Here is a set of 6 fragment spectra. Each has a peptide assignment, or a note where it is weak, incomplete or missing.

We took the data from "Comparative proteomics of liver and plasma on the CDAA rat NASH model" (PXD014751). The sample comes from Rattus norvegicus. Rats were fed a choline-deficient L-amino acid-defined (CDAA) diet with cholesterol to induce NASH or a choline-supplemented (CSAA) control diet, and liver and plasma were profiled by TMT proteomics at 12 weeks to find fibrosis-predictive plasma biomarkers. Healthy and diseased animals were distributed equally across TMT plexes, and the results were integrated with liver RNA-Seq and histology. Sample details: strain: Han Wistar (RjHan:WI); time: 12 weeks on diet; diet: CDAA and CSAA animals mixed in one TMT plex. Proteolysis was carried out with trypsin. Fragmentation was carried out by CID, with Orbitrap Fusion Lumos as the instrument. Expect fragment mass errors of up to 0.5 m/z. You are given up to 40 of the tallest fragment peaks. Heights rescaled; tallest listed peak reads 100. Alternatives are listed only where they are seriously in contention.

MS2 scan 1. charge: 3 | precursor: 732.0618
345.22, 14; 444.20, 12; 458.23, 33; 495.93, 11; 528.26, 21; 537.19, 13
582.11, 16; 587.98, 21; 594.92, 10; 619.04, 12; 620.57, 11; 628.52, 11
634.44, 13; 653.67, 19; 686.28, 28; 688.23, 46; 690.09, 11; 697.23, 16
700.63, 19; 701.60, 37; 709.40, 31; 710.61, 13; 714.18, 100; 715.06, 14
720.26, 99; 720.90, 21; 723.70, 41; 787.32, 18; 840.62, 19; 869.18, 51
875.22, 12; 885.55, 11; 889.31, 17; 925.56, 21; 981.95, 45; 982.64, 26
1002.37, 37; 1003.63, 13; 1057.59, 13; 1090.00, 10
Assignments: nothing assigned
Best candidate: no confident match

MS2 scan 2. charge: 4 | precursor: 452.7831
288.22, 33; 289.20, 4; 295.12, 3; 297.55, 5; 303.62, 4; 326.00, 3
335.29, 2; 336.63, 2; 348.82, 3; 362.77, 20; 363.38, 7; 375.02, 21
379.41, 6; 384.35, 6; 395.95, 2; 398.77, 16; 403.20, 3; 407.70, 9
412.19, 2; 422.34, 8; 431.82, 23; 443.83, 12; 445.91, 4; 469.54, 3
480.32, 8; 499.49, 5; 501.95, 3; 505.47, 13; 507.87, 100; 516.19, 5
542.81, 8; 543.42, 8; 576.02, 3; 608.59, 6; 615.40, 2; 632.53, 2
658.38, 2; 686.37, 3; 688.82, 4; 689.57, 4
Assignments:
y2+ +LR 288.22
y3+ +D 403.20
y4+ +L 516.19
y5+ +V 615.40
y6+ +A 686.37
y10+++ 443.83
b2+ +[TMT6plex]-IH 480.32
b6+++ 375.02
b7+++ +A 398.77
b8+++ +V 431.82
b10+++ +LD 507.87
Best candidate: [TMT6plex]-IHLGK[TMT6plex]DAVLDLR
How sure: probable
Precursor error: -2.9 ppm
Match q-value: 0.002

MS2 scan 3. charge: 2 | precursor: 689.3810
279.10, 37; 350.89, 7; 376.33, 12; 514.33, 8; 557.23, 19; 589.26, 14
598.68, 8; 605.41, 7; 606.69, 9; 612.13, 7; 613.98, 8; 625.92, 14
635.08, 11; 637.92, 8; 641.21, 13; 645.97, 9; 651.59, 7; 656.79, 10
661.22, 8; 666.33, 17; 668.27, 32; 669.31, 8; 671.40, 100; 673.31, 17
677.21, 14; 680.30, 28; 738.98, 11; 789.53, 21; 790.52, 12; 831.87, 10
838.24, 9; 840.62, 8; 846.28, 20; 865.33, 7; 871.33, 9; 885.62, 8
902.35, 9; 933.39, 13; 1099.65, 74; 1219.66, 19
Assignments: nothing assigned
Best candidate: no confident match

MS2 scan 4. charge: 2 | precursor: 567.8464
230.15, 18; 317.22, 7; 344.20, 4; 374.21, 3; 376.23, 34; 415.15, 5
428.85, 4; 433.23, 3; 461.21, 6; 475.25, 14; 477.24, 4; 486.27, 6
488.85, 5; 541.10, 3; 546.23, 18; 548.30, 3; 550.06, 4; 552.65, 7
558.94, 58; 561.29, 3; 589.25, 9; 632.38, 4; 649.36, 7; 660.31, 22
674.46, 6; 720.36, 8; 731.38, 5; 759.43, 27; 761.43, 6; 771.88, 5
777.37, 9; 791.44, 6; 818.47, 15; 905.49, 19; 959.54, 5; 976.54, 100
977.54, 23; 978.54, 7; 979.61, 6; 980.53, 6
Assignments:
y1+ +K[TMT6plex] 376.23
y2+ +T 477.24
y3+ +A 548.30
y4+ +T 649.36
y5+ +A 720.36
y6+ +A 791.44
b1+ +[TMT6plex]-N 344.20
b2+ +A 415.15
b3+ +A 486.27
b6+ +TAT 759.43
y4-NH3+ 632.38
a6+ 731.38
p-H2O++ 558.94
Best candidate: [TMT6plex]-NAATATK[TMT6plex]
How sure: probable
Precursor error: -2.4 ppm
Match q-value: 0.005

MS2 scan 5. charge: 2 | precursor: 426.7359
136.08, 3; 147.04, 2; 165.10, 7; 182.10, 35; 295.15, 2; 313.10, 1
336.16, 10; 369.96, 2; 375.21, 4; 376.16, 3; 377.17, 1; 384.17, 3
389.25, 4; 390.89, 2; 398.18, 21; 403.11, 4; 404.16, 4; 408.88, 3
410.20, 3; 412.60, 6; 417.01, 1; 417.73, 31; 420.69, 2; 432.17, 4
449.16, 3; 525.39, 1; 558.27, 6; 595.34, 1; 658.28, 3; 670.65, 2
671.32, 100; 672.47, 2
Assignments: nothing assigned
Best candidate: no peptide assigned

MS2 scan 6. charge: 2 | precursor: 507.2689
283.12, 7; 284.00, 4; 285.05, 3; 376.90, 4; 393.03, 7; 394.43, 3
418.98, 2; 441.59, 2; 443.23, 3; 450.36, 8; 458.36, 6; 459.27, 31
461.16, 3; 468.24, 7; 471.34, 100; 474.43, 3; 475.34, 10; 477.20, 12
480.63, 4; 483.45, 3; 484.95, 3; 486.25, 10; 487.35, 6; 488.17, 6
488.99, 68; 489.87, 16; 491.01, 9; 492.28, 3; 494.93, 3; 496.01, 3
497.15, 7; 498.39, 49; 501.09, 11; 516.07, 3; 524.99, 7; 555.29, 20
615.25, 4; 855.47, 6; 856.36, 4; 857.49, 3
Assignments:
y5+ 555.29
b3+ +[TMT6plex]-GGD 459.27
b5+ +GV 615.25
Best candidate: [TMT6plex]-GGDGVHSR
How sure: unlikely